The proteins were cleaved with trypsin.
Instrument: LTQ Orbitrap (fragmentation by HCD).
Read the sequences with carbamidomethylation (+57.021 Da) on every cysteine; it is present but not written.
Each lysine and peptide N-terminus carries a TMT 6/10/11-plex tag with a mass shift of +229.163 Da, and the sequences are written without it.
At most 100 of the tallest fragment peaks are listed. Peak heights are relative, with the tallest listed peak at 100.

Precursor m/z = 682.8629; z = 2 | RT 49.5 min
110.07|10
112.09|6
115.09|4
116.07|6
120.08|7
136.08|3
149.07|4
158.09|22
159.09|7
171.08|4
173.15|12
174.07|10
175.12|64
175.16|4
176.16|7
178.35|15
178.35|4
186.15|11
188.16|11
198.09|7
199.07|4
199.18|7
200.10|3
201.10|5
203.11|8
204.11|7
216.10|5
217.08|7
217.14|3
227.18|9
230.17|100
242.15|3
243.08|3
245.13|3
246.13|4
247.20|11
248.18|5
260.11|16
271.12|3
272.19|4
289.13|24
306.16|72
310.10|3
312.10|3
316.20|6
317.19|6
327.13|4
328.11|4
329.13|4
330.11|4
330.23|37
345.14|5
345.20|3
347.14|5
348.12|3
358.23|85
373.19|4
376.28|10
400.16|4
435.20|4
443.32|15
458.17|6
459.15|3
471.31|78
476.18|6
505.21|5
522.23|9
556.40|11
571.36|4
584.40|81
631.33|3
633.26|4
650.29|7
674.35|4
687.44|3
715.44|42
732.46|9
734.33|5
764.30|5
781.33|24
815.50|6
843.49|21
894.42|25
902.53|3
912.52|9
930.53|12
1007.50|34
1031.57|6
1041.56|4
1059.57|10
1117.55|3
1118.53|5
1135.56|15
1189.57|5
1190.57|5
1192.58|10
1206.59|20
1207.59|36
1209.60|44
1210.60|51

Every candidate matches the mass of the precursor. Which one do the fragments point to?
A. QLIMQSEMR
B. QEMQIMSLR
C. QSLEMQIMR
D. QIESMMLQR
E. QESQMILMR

Option A. A count of matched b and y ions gives 15 for A, 3 for B, 5 for C, 5 for D and 5 for E.

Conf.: 99%
Marked peaks: {"y1": 175.12, "y2": 306.16, "y3": 435.20, "y4": 522.23, "y5": 650.29, "y6": 781.33, "y7": 894.42, "y8": 1007.50, "b1": 358.23, "b2": 471.31, "b3": 584.40, "b4": 715.44, "b5": 843.49, "b6": 930.53, "b7": 1059.57, "y1-NH3": 158.09, "y2-NH3": 289.13, "y4-NH3": 505.21, "y5-NH3": 633.26, "y6-NH3": 764.30, "b6-H2O": 912.52, "b7-H2O": 1041.56, "a1": 330.23, "a2": 443.32, "a3": 556.40, "a4": 687.44, "a5": 815.50, "a6": 902.53, "a7": 1031.57, "precursor-NH3(2+)": 674.35, "int(QS-H2O)": 198.09, "int(SE-H2O)": 199.07, "int(LI-CO)": 199.18, "int(QS)": 216.10, "int(SE)": 217.08, "int(IM-CO)": 217.14, "int(LI)": 227.18, "int(IM)": 245.13, "int(MQ)": 260.11, "int(QSE-H2O)": 327.13, "int(MQS-H2O)": 329.13, "int(SEM-H2O)": 330.11, "int(QSE)": 345.14, "int(MQS)": 347.14, "int(SEM)": 348.12, "int(IMQ)": 373.19, "int(MQSE)": 476.18, "Imm-R-NH3": 112.09, "intact tag": 230.17}